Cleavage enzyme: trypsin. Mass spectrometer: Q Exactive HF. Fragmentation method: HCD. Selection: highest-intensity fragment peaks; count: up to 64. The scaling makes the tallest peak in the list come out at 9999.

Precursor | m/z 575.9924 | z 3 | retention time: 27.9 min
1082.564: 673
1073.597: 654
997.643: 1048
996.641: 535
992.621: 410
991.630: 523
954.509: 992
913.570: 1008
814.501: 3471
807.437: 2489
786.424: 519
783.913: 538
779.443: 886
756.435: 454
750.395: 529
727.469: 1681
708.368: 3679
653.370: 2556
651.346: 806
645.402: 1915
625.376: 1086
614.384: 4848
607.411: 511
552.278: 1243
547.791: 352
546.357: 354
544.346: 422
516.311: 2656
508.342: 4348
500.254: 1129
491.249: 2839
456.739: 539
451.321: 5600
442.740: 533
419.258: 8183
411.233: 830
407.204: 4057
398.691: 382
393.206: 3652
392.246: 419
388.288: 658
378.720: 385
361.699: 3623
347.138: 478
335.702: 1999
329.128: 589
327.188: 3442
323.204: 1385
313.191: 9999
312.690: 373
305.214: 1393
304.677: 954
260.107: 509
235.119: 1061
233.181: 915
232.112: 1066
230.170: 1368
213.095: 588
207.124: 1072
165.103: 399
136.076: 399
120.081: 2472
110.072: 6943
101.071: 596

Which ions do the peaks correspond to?
110.07 → immonium H
136.08 → immonium Y
207.12 → internal PH-28
232.11 → internal C(+57.02)V-28
235.12 → internal PH
260.11 → internal C(+57.02)V
305.21 → intact tag
327.19 → b3(2+)
329.13 → internal C(+57.02)VS-18
347.14 → internal C(+57.02)VS
398.69 → b4-17(2+)
407.20 → b4(2+)
419.26 → b1
451.32 → y1
456.74 → b5(2+)
491.25 → b6-18(2+)
500.25 → b6(2+)
516.31 → b2
547.79 → b7-18(2+)
614.38 → y2
625.38 → a3
653.37 → b3
727.47 → y3
814.50 → y4
913.57 → y5
1073.60 → y6

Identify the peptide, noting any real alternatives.
#1 (+304.21)-NPHC(+57.02)VSLYK(+304.21) [near certain, 99%]

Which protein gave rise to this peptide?
Dipeptidyl peptidase 8 (DPP8, Q6V1X1), residues 593 to 601.

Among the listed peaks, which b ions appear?
b1, b2, b3, b4, b5 and b6.

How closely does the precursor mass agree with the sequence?
From the calculated m/z, 575.9916, an error of +1.4 ppm follows.